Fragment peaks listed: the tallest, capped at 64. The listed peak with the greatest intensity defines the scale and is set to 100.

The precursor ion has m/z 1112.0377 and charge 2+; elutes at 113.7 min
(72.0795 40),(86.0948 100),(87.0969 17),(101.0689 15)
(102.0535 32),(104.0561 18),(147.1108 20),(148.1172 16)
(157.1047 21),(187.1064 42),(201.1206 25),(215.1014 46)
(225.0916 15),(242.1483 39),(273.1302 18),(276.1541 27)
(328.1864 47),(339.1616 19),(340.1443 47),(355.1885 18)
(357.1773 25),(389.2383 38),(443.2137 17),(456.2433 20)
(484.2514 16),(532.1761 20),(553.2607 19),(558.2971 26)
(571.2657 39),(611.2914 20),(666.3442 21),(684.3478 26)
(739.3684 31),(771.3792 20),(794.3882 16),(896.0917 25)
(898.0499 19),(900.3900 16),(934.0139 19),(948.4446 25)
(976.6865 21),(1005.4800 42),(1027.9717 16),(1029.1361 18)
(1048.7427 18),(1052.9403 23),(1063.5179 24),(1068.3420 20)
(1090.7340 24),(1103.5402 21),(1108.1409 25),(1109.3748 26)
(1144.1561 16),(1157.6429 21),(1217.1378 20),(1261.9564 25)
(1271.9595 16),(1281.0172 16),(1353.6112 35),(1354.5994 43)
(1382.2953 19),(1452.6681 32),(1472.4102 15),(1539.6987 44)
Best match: DVLQDLSVDDDTIEEFLEK
Reliability: 99%
Chemical formula: C96H151N21O39; Calculated mass: 2222.0478 Da; Mass error: +5.9 ppm; Bond coverage: 11 of 18; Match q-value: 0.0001; Source protein: GTP cyclohydrolase MptA (mptA, I3R734); Residues: 170-188; Observed mass: 2222.061 Da; Stretches of unproven order: D1-V2, D9-I13, E14-F16
Marked peaks: Imm-V 72.0795; Imm-L/I 86.0948; Imm-L/I isotope 87.0969; Imm-Q 101.0689; Imm-E 102.0535; y1 147.1108; a2 187.1064; int. LS 201.1206; b2 215.1014; int. LQ 242.1483; y2 276.1541; b3 328.1864; int. LQD 357.1773; y3 389.2383; b4 456.2433; b5-H2O 553.2607; b5 571.2657; b6-H2O 666.3442; b6 684.3478; b7 771.3792; y6 794.3882; y16++ 948.4446; y11 1353.6112; y12 1452.6681; y13 1539.6987

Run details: This one is from Haloferax mediterranei ATCC 33500. Sample details: strain: R-4 (ATCC 33500); material: membrane fraction (detergent micelles); genotype: wild type; treatment: anaerobic with 50 mM nitrate (denitrifying); time: 6 days anaerobic incubation; medium: 20% salt water with 0.5% yeast extract; extract: Triton X-100 solubilised membrane proteins; method: reversed-phase peptide LC, positive ESI QTOF, Auto MS/MS. Peptides were generated by digestion with trypsin. How were the ions fragmented? By CID.